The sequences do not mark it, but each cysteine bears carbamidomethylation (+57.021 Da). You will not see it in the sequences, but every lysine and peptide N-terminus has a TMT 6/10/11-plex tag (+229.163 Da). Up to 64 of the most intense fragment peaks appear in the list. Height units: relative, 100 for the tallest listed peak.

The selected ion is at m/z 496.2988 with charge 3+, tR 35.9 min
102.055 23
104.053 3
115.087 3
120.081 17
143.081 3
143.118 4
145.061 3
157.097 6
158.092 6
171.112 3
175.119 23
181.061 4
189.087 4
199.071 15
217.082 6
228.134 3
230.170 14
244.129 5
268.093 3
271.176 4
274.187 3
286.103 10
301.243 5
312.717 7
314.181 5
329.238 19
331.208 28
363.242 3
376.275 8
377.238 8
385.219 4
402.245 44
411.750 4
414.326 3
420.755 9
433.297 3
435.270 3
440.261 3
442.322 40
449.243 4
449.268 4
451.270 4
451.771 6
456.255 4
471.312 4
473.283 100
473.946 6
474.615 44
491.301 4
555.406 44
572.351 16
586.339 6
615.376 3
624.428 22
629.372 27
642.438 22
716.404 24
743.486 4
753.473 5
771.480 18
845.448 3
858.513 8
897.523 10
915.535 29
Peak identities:
| m/z | ion |
|---|---|
| 175.12 | y1 |
| 274.19 | y2 |
| 331.21 | y3 |
| 402.25 | y4 |
| 473.28 | y5 |
| 572.35 | y6 |
| 629.37 | y7 |
| 716.40 | y8 |
| 845.45 | y9 |
| 329.24 | b1 |
| 442.32 | b2 |
| 555.41 | b3 |
| 642.44 | b4 |
| 771.48 | b5 |
| 858.51 | b6 |
| 915.54 | b7 |
| 158.09 | y1-NH3 |
| 314.18 | y3-NH3 |
| 385.22 | y4-NH3 |
| 456.26 | y5-NH3 |
| 624.43 | b4-H2O |
| 753.47 | b5-H2O |
| 897.52 | b7-H2O |
| 301.24 | a1 |
| 414.33 | a2 |
| 743.49 | a5 |
| 115.09 | int(AA-CO) |
| 143.08 | int(AA) |
| 143.12 | int(VA-CO) |
| 145.06 | int(SG) |
| 157.10 | int(GV) |
| 171.11 | int(VA) |
| 189.09 | int(SE-CO) |
| 199.07 | int(SE-H2O) |
| 217.08 | int(SE) |
| 228.13 | int(GVA) |
| 244.13 | int(SGV) |
| 102.06 | E immonium |
| 230.17 | whole tag |
Possible identities:
* VILSESGVAAGVR, firm, 99%
Chemical formula: C62[13C]4H116N17[15N]O20
Backbone bonds with an ion: 12 of 12
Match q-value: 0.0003
Precursor neutral mass: 1485.875 Da
Stretches of unproven order: none

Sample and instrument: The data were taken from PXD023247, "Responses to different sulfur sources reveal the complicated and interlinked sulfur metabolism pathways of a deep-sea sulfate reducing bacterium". Taxonomy: Oceanidesulfovibrio marinus. Recorded for this sample: run type: fraction series; strain: CS1; material: cells. Proteins were cut into peptides with trypsin. The instrument in this experiment was Q Exactive Plus; ions were fragmented by HCD.